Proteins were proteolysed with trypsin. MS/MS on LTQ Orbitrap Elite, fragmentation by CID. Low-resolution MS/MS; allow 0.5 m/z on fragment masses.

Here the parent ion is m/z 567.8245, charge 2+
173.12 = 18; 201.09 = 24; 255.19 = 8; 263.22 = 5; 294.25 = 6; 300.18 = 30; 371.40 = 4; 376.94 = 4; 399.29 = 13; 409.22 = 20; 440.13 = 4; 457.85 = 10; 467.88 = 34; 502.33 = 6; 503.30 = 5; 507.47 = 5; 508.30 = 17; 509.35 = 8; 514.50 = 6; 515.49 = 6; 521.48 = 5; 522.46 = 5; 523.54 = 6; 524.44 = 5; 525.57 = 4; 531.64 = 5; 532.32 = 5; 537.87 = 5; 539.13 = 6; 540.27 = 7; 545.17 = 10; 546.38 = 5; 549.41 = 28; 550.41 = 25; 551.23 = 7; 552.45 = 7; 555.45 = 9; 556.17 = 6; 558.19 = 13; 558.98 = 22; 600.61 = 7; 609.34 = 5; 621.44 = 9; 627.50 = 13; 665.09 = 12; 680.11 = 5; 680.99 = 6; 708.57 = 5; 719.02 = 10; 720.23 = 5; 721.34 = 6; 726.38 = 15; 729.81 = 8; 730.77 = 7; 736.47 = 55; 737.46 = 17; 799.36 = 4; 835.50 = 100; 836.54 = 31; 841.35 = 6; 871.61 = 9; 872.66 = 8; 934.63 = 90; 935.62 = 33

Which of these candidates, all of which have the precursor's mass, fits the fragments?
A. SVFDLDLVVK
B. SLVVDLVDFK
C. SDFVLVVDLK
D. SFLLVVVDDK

The answer is B. How many b and y ions does each candidate match? 2 for A, 16 for B, 1 for C and 2 for D.

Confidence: very high, 99%
Marked peaks:
a2+: 173.12
b2+: 201.09
y2+: 294.25
b3+: 300.18
b4+: 399.29
y3+: 409.22
y8++: 467.88
y4+: 508.30
p-H2O++: 558.98
b6-H2O+: 609.34
y5+: 621.44
b6+: 627.50
b7+: 726.38
y6+: 736.47
y6+ 13C: 737.46
y7+: 835.50
y7+ 13C: 836.54
b8+: 841.35
y8+: 934.63
y8+ 13C: 935.62